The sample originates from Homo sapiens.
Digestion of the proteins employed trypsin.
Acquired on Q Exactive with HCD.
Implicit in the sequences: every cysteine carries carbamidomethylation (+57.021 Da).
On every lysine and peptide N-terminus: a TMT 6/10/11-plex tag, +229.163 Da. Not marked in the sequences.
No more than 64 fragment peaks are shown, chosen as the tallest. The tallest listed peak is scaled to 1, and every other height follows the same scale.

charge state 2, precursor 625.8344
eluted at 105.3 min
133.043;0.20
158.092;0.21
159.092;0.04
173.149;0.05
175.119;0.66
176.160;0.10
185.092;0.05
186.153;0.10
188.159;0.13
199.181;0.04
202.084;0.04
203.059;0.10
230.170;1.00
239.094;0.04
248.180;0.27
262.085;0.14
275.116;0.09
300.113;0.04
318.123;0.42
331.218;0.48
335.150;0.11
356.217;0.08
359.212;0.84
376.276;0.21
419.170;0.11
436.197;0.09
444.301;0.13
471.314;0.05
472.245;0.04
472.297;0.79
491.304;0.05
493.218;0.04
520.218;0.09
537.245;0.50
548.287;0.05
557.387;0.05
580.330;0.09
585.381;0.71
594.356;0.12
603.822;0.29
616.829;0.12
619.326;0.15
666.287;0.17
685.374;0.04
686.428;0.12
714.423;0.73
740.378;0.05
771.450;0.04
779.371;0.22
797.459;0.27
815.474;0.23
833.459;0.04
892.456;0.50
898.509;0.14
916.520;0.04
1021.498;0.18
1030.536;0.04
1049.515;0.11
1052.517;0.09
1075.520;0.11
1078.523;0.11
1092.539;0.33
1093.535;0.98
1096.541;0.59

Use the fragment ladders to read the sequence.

The precursor has m/z 625.8344 and charge 2+, which gives a neutral mass of 1249.654 Da.

The y series is read from the C-terminus and starts from water plus a proton (19.018):
y1 175.119: +156.101 = R
y2 335.150: +160.031 = C(+57.02)
y3 436.197: +101.047 = T
y4 537.245: +101.048 = T
y5 666.287: +129.042 = E
y6 779.371: +113.084 = L/I
y7 892.456: +113.085 = L/I
Delta mass, final y ion to intact peptide (MH+): 358.21 = E with the terminal +229.16

b series, reading in from the N-terminus, initial value a proton (1.007):
b1 359.212: +358.205 = E with the terminal +229.16
b2 472.297: +113.085 = L/I
b3 585.381: +113.084 = L/I
b4 714.423: +129.042 = E
b5 815.474: +101.051 = T
b6 916.520: +101.046 = T
Gap between the last b ion and the whole peptide (MH+, less water): 316.13 = tentatively C(+57.02) + R, order unknown

Record: peptide ELLETTCR, matched; mass 1249.654 Da, calculated. The ladders do not distinguish L from I.

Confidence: 99%
Peak annotations: {"133.04": "imm. C(cam)", "158.09": "y1-NH3", "175.12": "y1", "230.17": "whole tag", "262.09": "internal TC", "318.12": "y2-NH3", "331.22": "a1", "335.15": "y2", "356.22": "internal LLE", "359.21": "b1", "419.17": "y3-NH3", "436.20": "y3", "444.30": "a2", "472.30": "b2", "520.22": "y4-NH3", "537.25": "y4", "557.39": "a3", "585.38": "b3", "616.83": "parent-H2O²⁺", "666.29": "y5", "686.43": "a4", "714.42": "b4", "779.37": "y6", "797.46": "b5-H2O", "815.47": "b5", "892.46": "y7", "898.51": "b6-H2O", "916.52": "b6"}